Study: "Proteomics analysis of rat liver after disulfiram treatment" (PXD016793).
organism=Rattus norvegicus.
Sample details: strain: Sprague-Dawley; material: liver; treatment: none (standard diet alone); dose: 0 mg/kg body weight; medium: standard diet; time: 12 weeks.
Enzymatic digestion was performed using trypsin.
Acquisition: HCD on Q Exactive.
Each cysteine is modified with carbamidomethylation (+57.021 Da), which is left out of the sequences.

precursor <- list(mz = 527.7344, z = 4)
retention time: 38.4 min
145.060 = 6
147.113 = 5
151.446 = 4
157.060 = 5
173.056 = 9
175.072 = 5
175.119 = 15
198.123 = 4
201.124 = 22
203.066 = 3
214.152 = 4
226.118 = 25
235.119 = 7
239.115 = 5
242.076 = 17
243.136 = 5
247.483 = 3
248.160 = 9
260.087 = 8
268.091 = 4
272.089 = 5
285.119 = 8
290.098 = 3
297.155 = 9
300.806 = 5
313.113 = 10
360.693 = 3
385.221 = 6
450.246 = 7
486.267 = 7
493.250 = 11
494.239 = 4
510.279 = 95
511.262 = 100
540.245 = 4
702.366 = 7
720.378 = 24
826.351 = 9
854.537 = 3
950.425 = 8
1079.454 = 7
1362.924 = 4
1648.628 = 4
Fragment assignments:
y6 720.378
b3-H2O 242.076
b4-H2O 313.113
b2 173.056
y2 248.160
int. APQ 297.155
y8 950.425
b3 260.087
y6-H2O 702.366
y4 486.267
y3 385.221
a2 145.060
int. SSD-H2O 272.089
y1 147.113
y9++ 540.245
y6++ 360.693
int. SSD 290.098
Sequences that fit: {"GDSAPQASSDLEDDPHTHTK": "fairly confident, 90%"}
PTMs: none
Elemental formula: C85H130N26O37
Explained intensity: 27%
Backbone bonds with an ion: 9 of 19
Source protein: 2-oxo-4-hydroxy-4-carboxy-5-ureidoimidazoline decarboxylase (Urad, M0RCU5)
Protein positions: 191-210
Precursor neutral mass: 2106.908 Da
Order not shown by the fragments: G1-D2, A4-L11, P15-H16